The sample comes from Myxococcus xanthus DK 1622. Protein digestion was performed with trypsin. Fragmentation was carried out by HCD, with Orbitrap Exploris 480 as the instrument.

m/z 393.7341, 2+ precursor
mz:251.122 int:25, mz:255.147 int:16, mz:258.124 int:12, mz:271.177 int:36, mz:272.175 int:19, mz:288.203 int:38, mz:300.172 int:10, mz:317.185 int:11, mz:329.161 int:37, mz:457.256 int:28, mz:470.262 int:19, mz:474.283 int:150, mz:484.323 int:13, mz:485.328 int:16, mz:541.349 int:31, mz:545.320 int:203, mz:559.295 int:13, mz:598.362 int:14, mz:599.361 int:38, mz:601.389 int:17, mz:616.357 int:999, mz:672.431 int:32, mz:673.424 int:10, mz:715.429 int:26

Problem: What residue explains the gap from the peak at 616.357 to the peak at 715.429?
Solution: The interval measures 99.072 and matches valine (V), residue mass 99.068.

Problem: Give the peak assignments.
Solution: 288.203 -> y2 +LR; 474.283 -> y3 +W; 545.320 -> y4 +A; 616.357 -> y5 +A; 715.429 -> y6 +V; 271.177 -> y2-NH3; 457.256 -> y3-NH3; 300.172 -> y5-NH3 2+; 258.124 -> int. AW; 329.161 -> int. AAW

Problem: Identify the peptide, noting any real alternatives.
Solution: AVAAWLR, probability 0.99